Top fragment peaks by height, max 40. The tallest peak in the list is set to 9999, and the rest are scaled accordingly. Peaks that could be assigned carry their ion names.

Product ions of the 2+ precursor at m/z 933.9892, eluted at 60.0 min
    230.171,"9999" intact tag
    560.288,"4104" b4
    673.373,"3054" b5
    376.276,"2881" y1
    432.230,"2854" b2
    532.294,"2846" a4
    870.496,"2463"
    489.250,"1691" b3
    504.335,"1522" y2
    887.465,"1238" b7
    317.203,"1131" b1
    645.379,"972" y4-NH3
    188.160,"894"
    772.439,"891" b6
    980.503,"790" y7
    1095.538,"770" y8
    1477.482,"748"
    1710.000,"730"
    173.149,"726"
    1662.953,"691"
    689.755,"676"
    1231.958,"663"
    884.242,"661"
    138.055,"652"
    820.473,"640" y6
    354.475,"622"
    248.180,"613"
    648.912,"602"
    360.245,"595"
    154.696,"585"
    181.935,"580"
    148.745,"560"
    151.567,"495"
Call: (tmt)-SDGALVDC(cam)GTSAQK(tmt)
Match probability: 99%
Also possible: none close
Modified residues: a TMT 6/10/11-plex tag on the N-terminus, carbamidomethylation on C8 and a TMT 6/10/11-plex tag on K14 | Chemical formula: C71[13C]8H133N19[15N]2O28S | Precursor mass error: +4.3 ppm | Bond coverage: 10 of 13 | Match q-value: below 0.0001 | Residues the ladder does not order: G9-A12

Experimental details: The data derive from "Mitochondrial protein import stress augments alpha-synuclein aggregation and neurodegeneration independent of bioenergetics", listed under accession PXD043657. The sample was obtained from Mus musculus. Experimental condition: material: spinal cord, Triton X-100 insoluble fraction; extract: 0.5% Triton X-100 insoluble fraction. Enzymatic digestion was performed using trypsin. Instrument | Orbitrap Fusion Lumos.